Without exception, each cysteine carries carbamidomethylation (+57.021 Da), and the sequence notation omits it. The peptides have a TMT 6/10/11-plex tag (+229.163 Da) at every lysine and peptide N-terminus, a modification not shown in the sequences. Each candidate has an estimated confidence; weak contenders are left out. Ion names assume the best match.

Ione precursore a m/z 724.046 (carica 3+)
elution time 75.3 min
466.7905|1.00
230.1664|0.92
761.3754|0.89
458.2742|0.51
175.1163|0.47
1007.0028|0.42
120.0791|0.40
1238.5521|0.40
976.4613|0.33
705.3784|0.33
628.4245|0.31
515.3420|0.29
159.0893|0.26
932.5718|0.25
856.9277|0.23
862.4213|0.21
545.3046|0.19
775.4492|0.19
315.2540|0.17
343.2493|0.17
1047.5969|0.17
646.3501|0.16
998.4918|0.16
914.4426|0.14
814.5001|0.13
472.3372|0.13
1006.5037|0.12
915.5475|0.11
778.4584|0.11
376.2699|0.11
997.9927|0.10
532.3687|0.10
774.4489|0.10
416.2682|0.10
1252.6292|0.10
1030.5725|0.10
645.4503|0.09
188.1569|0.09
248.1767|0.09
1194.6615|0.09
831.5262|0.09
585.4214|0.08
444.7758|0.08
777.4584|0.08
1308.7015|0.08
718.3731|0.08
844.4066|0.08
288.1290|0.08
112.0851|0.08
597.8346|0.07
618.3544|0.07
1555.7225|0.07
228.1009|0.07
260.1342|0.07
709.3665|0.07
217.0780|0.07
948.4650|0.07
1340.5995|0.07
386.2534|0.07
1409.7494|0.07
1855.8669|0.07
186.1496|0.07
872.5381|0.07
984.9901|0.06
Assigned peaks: 175.1163 -> y1 +R, 532.3687 -> y2 +K, 645.4503 -> y3 +I, 831.5262 -> y4 +W, 416.2682 -> y4++, 932.5718 -> y5 +T, 466.7905 -> y5++, 1047.5969 -> y6 +D, 1194.6615 -> y7 +F, 597.8346 -> y7++, 1308.7015 -> y8 +N, 1409.7494 -> y9 +T, 705.3784 -> y9++, 856.9277 -> y12++ +STD, 914.4426 -> y13++ +D, 343.2493 -> b1 +L, 458.2742 -> b2 +D, 545.3046 -> b3 +S, 646.3501 -> b4 +T, 761.3754 -> b5 +D, 862.4213 -> b6 +T, 976.4613 -> b7 +N, 1238.5521 -> b9 +FD, 515.3420 -> y2-NH3, 628.4245 -> y3-NH3, 814.5001 -> y4-NH3, 915.5475 -> y5-NH3, 1030.5725 -> y6-NH3, 844.4066 -> b6-H2O, 315.2540 -> a1, 618.3544 -> a4, 948.4650 -> a7, 718.3731 -> prec-NH3+++, 217.0780 -> int TD, 260.1342 -> int TW-CO, 288.1290 -> int TW, 112.0851 -> imm R-NH3, 120.0791 -> imm F, 159.0893 -> imm W, 230.1664 -> intact tag
Candidate: LDSTDTNFDTWIKR
Match confidence: very strong, 99%
Chemical formula: C91[13C]8H154N22[15N]2O30; Matched intensity: 79%; Cleavages seen: 13 of 13; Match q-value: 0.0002; From protein: Protein SGT1 homolog (Sugt1, Q9CX34); Location: 108-121; Precursor neutral mass: 2169.116 Da; Residues the ladder does not order: none

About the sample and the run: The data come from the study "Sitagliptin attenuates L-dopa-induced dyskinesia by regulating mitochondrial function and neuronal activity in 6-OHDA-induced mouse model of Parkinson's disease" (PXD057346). The sample is from Mus musculus. Experimental condition: run type: fraction series; material: striatum; mixed conditions: vehicle + L-dopa and sitagliptin + L-dopa; fraction: fraction 05. Protease for the digest: trypsin. Data were collected with HCD fragmentation on Orbitrap Exploris 240.